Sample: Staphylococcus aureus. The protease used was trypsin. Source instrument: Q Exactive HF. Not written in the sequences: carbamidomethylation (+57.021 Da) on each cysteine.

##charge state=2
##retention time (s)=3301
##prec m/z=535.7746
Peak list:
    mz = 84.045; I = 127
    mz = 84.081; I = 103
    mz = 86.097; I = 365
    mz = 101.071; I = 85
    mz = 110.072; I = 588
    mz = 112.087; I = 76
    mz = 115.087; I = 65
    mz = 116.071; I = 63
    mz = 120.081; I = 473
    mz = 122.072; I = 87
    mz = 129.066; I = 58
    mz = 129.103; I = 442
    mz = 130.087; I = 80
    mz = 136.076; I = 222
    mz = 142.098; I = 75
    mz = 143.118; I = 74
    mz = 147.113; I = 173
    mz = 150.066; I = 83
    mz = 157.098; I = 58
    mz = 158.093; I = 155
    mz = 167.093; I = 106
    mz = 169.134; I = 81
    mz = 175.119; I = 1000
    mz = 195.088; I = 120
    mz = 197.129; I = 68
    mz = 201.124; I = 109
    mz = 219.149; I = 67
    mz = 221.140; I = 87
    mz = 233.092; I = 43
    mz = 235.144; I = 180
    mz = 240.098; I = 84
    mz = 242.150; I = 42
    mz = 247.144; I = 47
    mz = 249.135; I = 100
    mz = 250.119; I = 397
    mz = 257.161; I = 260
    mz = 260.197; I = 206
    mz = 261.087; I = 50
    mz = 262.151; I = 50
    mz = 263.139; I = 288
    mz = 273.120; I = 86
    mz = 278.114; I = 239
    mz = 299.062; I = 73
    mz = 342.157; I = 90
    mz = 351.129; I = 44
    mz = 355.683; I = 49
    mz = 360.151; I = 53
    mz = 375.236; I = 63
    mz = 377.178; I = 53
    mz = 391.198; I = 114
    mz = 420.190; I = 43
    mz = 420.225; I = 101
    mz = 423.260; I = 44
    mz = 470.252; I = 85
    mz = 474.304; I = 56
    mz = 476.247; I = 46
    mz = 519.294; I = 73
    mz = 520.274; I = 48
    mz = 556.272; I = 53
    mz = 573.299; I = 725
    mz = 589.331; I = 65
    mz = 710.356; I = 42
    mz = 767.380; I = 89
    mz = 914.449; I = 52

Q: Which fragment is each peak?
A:
m/z 110.072: imm H
m/z 112.087: imm R-NH3
m/z 120.081: imm F
m/z 129.103: a2
m/z 157.098: b2
m/z 158.093: y1-NH3
m/z 167.093: internal GH-CO
m/z 169.134: internal PV-CO
m/z 175.119: y1
m/z 195.088: internal GH
m/z 197.129: internal PV
m/z 219.149: internal VF-CO
m/z 247.144: internal VF
m/z 273.120: y2-NH3
m/z 342.157: internal FGH
m/z 355.683: y6(2+)
m/z 360.151: y3-NH3
m/z 377.178: y3
m/z 476.247: y4
m/z 556.272: y5-NH3
m/z 573.299: y5
m/z 710.356: y6
m/z 767.380: y7
m/z 914.449: y8

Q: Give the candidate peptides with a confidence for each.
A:
* GVFGHPVSDR (0.99)

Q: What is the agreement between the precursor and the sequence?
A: Calculated m/z 535.7725 implies an error of +3.9 ppm.

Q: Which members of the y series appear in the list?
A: y1, y3, y4, y5, y6, y7 and y8.

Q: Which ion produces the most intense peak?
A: Ion y1 is the peak at m/z 175.119: the last residue (R), charge 1+.

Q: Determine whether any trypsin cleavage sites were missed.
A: There are none.